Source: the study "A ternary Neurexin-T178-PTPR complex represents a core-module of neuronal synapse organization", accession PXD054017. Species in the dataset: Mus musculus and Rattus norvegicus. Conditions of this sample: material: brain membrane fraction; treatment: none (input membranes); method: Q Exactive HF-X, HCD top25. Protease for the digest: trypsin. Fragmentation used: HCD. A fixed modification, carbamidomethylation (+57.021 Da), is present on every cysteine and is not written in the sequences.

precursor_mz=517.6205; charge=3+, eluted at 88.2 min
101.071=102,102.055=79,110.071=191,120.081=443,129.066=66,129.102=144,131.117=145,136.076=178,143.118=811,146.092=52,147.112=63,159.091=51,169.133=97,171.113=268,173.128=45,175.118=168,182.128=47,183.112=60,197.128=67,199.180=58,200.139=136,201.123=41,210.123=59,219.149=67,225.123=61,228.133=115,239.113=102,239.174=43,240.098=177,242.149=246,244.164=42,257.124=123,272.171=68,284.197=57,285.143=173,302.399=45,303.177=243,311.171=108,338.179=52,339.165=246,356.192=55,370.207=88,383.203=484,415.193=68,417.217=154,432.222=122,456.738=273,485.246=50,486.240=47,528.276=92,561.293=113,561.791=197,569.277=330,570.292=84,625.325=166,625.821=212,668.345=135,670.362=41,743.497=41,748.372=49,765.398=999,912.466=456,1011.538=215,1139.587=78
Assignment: GIIQQVFPVHEQR - high, 99%
Modified residues: none
Molecular formula: C70H111N21O19
Calculated mass: 1549.8365 Da
Error: +2.0 ppm
Explained intensity: 74%
Bond coverage: 11 of 12
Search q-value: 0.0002
Peak annotations:
mz,ion
101.071,imm Q
102.055,imm E
110.071,imm H
120.081,imm F
143.118,a2
169.133,internal-PV-CO
171.113,b2
175.118,y1
197.128,internal-PV
200.139,internal-QV-CO
228.133,internal-QV
242.149,internal-IQ
257.124,internal-QQ
284.197,b3
285.143,y4++
303.177,y2
356.192,internal-QQV
370.207,internal-IQQ
383.203,y6++
415.193,y3-NH3
432.222,y3
456.738,y7++
561.293,y9-H2O++
561.791,y9-NH3++
569.277,y4
625.325,y10-H2O++
625.821,y10-NH3++
668.345,y5
748.372,y6-NH3
765.398,y6
912.466,y7
1011.538,y8
1139.587,y9